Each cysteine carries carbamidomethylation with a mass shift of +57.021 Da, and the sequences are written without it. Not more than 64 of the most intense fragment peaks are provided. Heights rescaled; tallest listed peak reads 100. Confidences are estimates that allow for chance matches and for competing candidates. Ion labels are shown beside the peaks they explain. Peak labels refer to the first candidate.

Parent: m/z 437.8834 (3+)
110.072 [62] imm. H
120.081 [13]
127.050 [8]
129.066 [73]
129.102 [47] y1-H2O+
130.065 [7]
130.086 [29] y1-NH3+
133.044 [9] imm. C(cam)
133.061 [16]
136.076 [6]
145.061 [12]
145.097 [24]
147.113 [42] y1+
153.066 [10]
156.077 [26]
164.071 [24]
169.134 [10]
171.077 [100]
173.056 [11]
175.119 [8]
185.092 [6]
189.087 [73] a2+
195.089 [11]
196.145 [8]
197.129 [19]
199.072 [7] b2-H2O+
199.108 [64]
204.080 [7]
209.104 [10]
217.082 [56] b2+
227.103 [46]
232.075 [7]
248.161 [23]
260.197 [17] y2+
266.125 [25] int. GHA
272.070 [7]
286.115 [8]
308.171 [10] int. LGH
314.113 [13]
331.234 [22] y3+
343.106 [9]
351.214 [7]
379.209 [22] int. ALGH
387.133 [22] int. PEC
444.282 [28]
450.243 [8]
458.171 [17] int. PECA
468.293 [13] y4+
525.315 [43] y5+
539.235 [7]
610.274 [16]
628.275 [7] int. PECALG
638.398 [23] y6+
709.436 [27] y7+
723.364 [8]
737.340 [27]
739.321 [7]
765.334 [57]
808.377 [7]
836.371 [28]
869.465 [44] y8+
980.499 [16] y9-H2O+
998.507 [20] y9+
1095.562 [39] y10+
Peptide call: TDPECALGHALK
Conf.: 99%
Molecular formula: C55H90N16O19S
Theoretical neutral mass: 1310.6289 Da
Mass error: -0.4 ppm
Explained intensity: 47%
Bonds covered: 10 of 11
Observed mass: 1310.628 Da
Residues the ladder does not order: T1-D2

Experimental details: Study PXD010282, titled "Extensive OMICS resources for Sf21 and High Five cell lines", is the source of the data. The study covers Spodoptera frugiperda and Trichoplusia ni. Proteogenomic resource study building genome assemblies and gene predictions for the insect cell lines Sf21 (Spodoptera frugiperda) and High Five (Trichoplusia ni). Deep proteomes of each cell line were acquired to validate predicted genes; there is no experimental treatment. Proteins were cut into peptides with trypsin. Where isotope peaks gave a fragment's charge, it was converted to its singly charged m/z.